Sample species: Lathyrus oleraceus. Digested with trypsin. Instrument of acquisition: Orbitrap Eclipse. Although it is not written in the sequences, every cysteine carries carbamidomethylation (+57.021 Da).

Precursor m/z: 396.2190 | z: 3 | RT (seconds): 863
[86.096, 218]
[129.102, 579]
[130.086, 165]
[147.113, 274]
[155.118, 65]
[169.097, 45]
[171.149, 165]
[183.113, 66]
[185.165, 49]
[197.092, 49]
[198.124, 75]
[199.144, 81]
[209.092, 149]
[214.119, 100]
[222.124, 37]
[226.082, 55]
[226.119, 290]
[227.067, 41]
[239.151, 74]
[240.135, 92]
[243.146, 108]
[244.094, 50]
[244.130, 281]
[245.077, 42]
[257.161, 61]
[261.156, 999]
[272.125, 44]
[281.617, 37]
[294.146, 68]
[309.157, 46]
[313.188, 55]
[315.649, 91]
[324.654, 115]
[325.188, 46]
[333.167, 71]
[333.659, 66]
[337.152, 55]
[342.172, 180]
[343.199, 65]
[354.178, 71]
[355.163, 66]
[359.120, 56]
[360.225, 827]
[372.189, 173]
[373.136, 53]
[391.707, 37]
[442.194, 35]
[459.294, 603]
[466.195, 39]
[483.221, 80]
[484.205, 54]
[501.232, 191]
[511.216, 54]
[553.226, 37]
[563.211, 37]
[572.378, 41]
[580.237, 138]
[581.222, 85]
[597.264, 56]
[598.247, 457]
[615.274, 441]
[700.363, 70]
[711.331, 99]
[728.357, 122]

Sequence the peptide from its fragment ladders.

The precursor at m/z 396.2190, charge 3+, has a neutral mass of 1185.635 Da.

y series, C-terminal end first, starting from the mass of water plus a proton (19.018):
y1 147.113: +128.095 = K
y2 261.156: +114.043 = N
y3 360.225: +99.069 = V
y4 459.294: +99.069 = V
y5 572.378: +113.084 = L/I
Beyond the last y ion, up to the whole peptide (MH+): 614.26 = residues not identified by this step

b series, read from the N-terminus, starting from a proton (1.007):
b2 257.161: +256.154 = a mass that would fit K + Q
b3 372.189: +115.028 = D
b4 501.232: +129.043 = E
b5 615.274: +114.042 = N
b6 728.357: +113.083 = L/I

Together the steps give [256.154]DENLVVNK, with each open stretch written as its mass. Leu and Ile weigh the same, so both are written L.

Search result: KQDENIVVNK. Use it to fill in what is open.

Gap 256.154 -> KQ (256.154)
Calculated mass 1185.635 Da; observed 1185.635 Da.

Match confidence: 99%
Peak annotations: Imm-L/I at 86.096; y1-H2O at 129.102; y1-NH3 at 130.086; y1 at 147.113; int(VV-CO) at 171.149; int(VV) at 199.144; int(VN) at 214.119; int(DE-H2O) at 227.067; b2-H2O at 239.151; b2-NH3 at 240.135; y2-H2O at 243.146; int(QD) at 244.094; y2-NH3 at 244.130; int(DE) at 245.077; b2 at 257.161; y2 at 261.156; int(VVN) at 313.188; y3-NH3 at 343.199; b3-H2O at 354.178; b3-NH3 at 355.163; int(DEN) at 359.120; y3 at 360.225; b3 at 372.189; int(QDE) at 373.136; y4 at 459.294; b4-H2O at 483.221; b4-NH3 at 484.205; b4 at 501.232; y5 at 572.378; b5-H2O at 597.264; b5-NH3 at 598.247; b5 at 615.274; a6 at 700.363; b6-NH3 at 711.331; b6 at 728.357